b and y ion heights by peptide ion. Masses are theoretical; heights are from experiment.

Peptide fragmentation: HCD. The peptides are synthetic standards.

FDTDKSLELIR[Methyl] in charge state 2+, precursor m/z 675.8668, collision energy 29
189.135 21 y1
263.103 30 b2
302.219 6 y2
364.150 3 b3
415.303 13 y3
436.782 17 y7++
479.177 17 b4
494.295 15 y8++
544.345 18 y4
544.819 91 y9++
602.333 41 y10++
607.272 6 b5
657.429 27 y5
694.304 8 b6
744.461 100 y6
872.556 31 y7
936.431 5 b8
987.583 24 y8
1049.515 7 b9
1088.631 16 y9
1162.599 6 b10
1203.658 3 y10

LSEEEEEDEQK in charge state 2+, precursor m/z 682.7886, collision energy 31
147.113 21 y1
201.123 59 b2
275.171 18 y2
330.166 18 b3
404.214 18 y3
459.209 9 b4
519.241 44 y4
582.731 7 y9++
588.251 7 b5
648.284 51 y5
777.326 77 y6
906.369 84 y7
1035.411 88 y8
1164.454 68 y9
1251.486 100 y10

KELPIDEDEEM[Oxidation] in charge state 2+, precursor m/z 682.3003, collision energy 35
166.053 100 y1
258.145 14 b2
295.096 16 y2
371.229 56 b3
468.282 8 b4
539.165 2 y4
581.366 15 b5
696.393 11 b6
825.435 5 b7
940.462 10 b8
993.372 5 y8
1069.505 6 b9
1198.547 5 b10

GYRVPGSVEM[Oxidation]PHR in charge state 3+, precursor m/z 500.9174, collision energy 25
175.119 25 y1
205.119 14 y3++
278.637 18 y4++
312.178 4 y2
343.158 20 y5++
359.188 20 b7++
392.692 9 y6++
408.722 14 b8++
409.231 100 y3
473.243 38 b9++
476.262 9 b4
546.761 16 b10++
556.266 30 y4
595.287 5 b11++
663.817 7 b12++
685.309 54 y5
717.368 55 b7
816.436 38 b8
945.479 14 b9
1092.514 5 b10

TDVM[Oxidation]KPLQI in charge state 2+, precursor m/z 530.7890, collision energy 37
132.102 27 y1
217.082 100 b2
260.160 27 y2
316.150 26 b3
344.670 2 b6++
373.245 4 y3
422.752 2 y7++
463.186 25 b4
470.297 58 y4
591.281 4 b5
598.392 30 y5
688.333 2 b6
745.428 20 y6
801.417 5 b7
844.496 8 y7
929.476 1 b8
959.523 3 y8

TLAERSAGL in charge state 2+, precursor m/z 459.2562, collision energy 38
132.102 4 y1
189.123 4 y2
215.139 10 b2
503.294 8 y5
632.336 13 y6
658.352 1 b6
703.373 100 y7
786.410 2 b8
816.457 7 y8

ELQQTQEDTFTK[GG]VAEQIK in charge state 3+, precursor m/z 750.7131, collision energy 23
147.113 13 y1
243.134 15 b2
260.197 7 y2
371.193 13 b3
388.255 7 y3
465.274 16 y7++
499.251 7 b4
515.798 26 y8++
517.298 17 y4
588.335 46 y5
589.332 26 y9++
600.299 7 b5
639.856 9 y10++
687.404 30 y6
697.370 18 y11++
728.357 4 b6
761.891 32 y12++
825.920 43 y13++
857.400 3 b7
867.421 10 b14++
876.444 100 y14++
929.541 11 y7
940.473 68 y15++
995.971 35 b16++
1004.503 32 y16++
1030.589 12 y8
1073.475 5 b9
1177.658 3 y9
1278.705 3 y10
1393.732 2 y11

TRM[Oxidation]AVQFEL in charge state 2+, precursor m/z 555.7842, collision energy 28
132.102 36 y1
261.145 12 y2
288.152 6 b5++
352.181 16 b6++
408.213 8 y3
425.716 23 b7++
476.229 13 b4
490.237 11 b8++
536.271 4 y4
575.297 51 b5
703.356 100 b6
850.424 67 b7
979.467 35 b8

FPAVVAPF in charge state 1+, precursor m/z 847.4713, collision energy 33
166.086 2 y1
245.128 33 b2
263.139 72 y2
316.166 100 b3
334.176 21 y3
415.234 91 b4
514.302 55 b5
585.340 43 b6
682.392 4 b7
700.403 2 y7

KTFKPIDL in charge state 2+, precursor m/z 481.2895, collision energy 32
132.102 24 y1
230.150 5 b2
247.129 41 y2
301.687 3 b5++
358.229 5 b6++
360.213 7 y3
377.218 14 b3
415.742 17 b7++
457.266 100 y4
505.313 22 b4
585.361 24 y5
715.450 19 b6
732.429 29 y6
830.477 12 b7
833.477 41 y7

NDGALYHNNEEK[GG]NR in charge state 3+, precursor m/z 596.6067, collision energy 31
175.119 6 y1
230.077 26 b2
287.099 10 b3
289.162 6 y2
358.136 6 b4
531.300 13 y3
577.768 45 y8++
659.300 48 y9++
660.342 14 y4
715.842 36 y10++
751.361 22 y11++
771.342 17 b7
779.871 100 y12++
789.385 5 y5
837.385 36 y13++
903.428 7 y6
1017.471 20 y7
1154.530 8 y8

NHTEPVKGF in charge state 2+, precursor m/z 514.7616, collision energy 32
166.086 21 y1
223.108 33 y2
252.109 100 b2
351.203 55 y3
353.157 18 b3
432.222 4 b8++
457.740 15 y8++
482.199 36 b4
547.324 34 y5
579.252 7 b5
676.366 6 y6
678.321 41 b6
777.414 20 y7

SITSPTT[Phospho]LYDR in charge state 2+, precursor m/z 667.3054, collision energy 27
175.119 10 y1
201.123 48 b2
290.146 7 y2
302.171 22 b3
389.203 4 b4
453.209 17 y3
473.208 100 y7++
516.724 26 y8++
566.293 11 y4
567.247 31 y9++
747.307 4 y5
945.408 73 y7
1032.440 43 y8
1133.487 67 y9